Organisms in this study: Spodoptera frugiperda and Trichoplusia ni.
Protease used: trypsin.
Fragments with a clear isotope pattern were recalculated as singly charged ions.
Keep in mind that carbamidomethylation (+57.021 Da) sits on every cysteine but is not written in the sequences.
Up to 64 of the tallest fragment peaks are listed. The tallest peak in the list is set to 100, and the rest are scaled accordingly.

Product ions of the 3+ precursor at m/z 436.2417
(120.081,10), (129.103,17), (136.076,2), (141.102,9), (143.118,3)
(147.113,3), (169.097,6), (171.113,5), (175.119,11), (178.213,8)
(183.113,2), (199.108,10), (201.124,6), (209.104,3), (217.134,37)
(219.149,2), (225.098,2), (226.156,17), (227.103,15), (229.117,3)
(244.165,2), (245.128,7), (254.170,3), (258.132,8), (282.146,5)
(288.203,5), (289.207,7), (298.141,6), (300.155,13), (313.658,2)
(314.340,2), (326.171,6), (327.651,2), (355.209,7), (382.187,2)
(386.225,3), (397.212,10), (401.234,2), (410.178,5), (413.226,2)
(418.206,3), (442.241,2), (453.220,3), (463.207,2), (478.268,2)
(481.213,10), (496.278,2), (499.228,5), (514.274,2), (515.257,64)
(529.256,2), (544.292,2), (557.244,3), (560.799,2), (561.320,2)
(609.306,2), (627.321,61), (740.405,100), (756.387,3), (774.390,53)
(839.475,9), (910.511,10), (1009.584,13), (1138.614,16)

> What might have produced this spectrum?
APEVAVPKPQDR
Estimated probability: 99%

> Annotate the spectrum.
175.12 y1, 418.21 y3, 515.26 y4, 258.13 y4 2+, 740.41 y6, 839.48 y7, 910.51 y8, 1009.58 y9, 1138.61 y10, 169.10 b2, 298.14 b3, 397.21 b4, 141.10 a2, 143.12 int(VA-CO), 171.11 int(VA), 199.11 int(PE-CO), 201.12 int(EV-CO), 226.16 int(PK), 227.10 int(PE), 229.12 int(EV), 282.15 int(EVA-H2O), 300.16 int(EVA), 326.17 int(PEV), 496.28 int(PEVAV)

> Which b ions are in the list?
b2, b3 and b4.

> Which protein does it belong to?
Uncharacterized protein LOC113503547 (LOC113503547, A0A7E5WML4, Trichoplusia ni), residues 187 to 198.

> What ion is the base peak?
For m/z 740.405, the assignment is y6: the last 6 residues (PKPQDR), charge 1+.